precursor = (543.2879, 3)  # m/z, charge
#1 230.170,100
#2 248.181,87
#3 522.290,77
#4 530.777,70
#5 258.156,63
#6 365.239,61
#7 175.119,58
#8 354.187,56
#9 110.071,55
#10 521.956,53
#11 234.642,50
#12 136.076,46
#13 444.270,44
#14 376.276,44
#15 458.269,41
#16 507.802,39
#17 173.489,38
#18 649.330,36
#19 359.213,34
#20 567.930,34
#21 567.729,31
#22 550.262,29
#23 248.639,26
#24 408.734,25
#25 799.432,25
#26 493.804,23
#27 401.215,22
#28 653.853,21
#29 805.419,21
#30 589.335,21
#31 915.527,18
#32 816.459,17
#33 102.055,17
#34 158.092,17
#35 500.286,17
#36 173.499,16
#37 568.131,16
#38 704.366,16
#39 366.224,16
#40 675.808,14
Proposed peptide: (+229.16)-RMIEGVVYEM(+15.99)R
Certainty: 0.99
Not ruled out: none in contention
Precursor error: -0.4 ppm; Stretches of unproven order: R1-G5
Interpreted peaks: 175.119 (y1 +R); 816.459 (b5); 408.734 (b5²⁺); 915.527 (b6 +V); 458.269 (b6²⁺); 507.802 (b7²⁺ +V); 589.335 (b8²⁺ +Y); 653.853 (b9²⁺ +E); 158.092 (y1-NH3); 258.156 (y2-CH4SO); 550.262 (y4-CH4SO); 649.330 (y5-CH4SO); 805.419 (y7-CH4SO); 500.286 (b2-NH3); 799.432 (b5-NH3); 521.956 (prec-CH4SO³⁺); 102.055 (immonium E); 136.076 (immonium Y); 230.170 (intact tag); 522.290 (prec-CH4SO³⁺ 13C)

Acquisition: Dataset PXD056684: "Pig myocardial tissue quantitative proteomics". Sample source (organism): Sus scrofa domesticus. Sample details: strain: Large White; material: myocardial tissue. Digestion of the proteins employed trypsin. How were the spectra acquired? On Orbitrap Fusion, using HCD.